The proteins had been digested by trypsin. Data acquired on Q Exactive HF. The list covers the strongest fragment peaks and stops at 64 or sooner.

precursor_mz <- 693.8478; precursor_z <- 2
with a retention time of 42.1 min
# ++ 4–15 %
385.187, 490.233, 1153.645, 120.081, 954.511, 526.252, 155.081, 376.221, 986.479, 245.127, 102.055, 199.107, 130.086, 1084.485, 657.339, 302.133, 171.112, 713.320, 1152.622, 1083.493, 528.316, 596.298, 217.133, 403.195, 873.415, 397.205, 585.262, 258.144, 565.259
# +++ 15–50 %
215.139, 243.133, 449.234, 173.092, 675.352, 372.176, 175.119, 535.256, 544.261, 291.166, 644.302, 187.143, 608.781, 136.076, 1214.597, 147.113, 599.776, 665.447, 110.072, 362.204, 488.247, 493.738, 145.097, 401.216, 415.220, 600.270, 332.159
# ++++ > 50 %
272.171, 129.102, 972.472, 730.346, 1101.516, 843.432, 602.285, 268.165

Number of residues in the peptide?
A total of 12 residues.

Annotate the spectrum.
  175.12 y1 +R
  272.17 y2 +P
  401.22 y3 +E
  488.25 y4 +S
  602.29 y5 +N
  730.35 y6 +Q
  843.43 y7 +L
  972.47 y8 +E
  1101.52 y9 +E
  1214.60 y10 +L
  173.09 b2 +AT
  415.22 b4 +LE
  544.26 b5 +E
  657.34 b6 +L
  986.48 b9 +QNS
  585.26 y5-NH3
  713.32 y6-NH3
  1084.49 y9-NH3
  155.08 b2-H2O
  268.17 b3-H2O
  397.21 b4-H2O
  526.25 b5-H2O
  145.10 a2
  187.14 internal TL-CO
  215.14 internal TL
  243.13 internal LE
  372.18 internal LEE
  102.06 imm E

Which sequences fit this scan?
1. ATLEELQNSEPR (firm)

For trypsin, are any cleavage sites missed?
None were missed.

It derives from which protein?
NADH-ubiquinone oxidoreductase 75 kDa subunit, mitochondrial (A0A7M7R297), residues 542 to 553 (not unique: other genes encoding it, 3).